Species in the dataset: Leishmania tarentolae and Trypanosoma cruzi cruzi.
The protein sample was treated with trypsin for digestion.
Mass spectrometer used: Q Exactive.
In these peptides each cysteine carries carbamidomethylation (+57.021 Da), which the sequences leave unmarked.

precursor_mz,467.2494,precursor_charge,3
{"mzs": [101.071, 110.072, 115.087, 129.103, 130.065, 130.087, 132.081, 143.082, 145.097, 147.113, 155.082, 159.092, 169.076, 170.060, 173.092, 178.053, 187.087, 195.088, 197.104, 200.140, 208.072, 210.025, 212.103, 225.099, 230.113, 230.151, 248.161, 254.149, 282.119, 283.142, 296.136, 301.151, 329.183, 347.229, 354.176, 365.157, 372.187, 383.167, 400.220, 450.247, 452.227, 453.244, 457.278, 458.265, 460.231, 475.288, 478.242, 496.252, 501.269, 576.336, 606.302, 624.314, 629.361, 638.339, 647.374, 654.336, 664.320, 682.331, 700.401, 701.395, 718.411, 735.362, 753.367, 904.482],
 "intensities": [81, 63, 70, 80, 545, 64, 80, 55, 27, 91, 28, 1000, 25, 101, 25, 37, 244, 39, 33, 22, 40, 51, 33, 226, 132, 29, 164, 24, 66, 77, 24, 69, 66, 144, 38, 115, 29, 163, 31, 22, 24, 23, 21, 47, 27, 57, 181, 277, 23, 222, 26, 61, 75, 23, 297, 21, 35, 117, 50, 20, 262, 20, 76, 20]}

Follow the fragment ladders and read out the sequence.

The precursor at m/z 467.2494, charge 3+, has a neutral mass of 1398.726 Da.

The y series is read from the C-terminus and starts from water plus a proton (19.018):
y1 147.113: +128.095 = K
y2 248.161: +101.048 = T
y3 347.229: +99.068 = V
y4 475.288: +128.059 = Q
y5 576.336: +101.048 = T
y6 647.374: +71.038 = A
y7 718.411: +71.037 = A
y8 904.482: +186.071 = W
Beyond the last y ion, up to the whole peptide (MH+): 495.25 = a stretch of undetermined residues

b series | from N-terminus | start H+ (1.007):
b2 225.099: +224.092 = perhaps H + S (order unknown)
b3 282.119: +57.020 = G
b4 383.167: +101.048 = T
b5 496.252: +113.085 = L/I
b6 682.331: +186.079 = W
b7 753.367: +71.036 = A

That gives (224.092 Da)GTLWAATQVTK; these steps do not settle the rest. Read L as L or I.

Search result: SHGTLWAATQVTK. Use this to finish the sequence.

SH weighs 224.091, for the gap of 224.092.
Calculated mass 1398.726 Da; observed 1398.726 Da.

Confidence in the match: 99%
Peak identities: 159.092 -> W immonium | 647.374 -> y6 | 496.252 -> b5 | 718.411 -> y7 | 225.099 -> b2 | 576.336 -> y5 | 478.242 -> b5-H2O | 248.161 -> y2 | 383.167 -> b4 | 347.229 -> y3 | 230.113 -> internal-TQ | 682.331 -> b6 | 365.157 -> b4-H2O | 147.113 -> y1 | 101.071 -> Q immonium | 129.103 -> y1-H2O | 283.142 -> internal-ATQ-H2O | 753.367 -> b7 | 629.361 -> y6-H2O | 115.087 -> internal-AA-CO | 301.151 -> internal-ATQ | 329.183 -> internal-TQV | 282.119 -> b3 | 130.087 -> y1-NH3 | 110.072 -> H immonium | 475.288 -> y4 | 143.082 -> internal-AA | 700.401 -> y7-H2O | 458.265 -> y4-NH3 | 195.088 -> internal-HG | 664.320 -> b6-H2O | 212.103 -> internal-TQ-H2O | 197.104 -> a2 | 400.220 -> internal-ATQV | 372.187 -> internal-AATQ | 230.151 -> y2-H2O | 155.082 -> internal-AT-H2O | 145.097 -> internal-AT-CO | 173.092 -> internal-AT | 296.136 -> internal-HGT | 457.278 -> y4-H2O | 654.336 -> a6 | 735.362 -> b7-H2O | 904.482 -> y8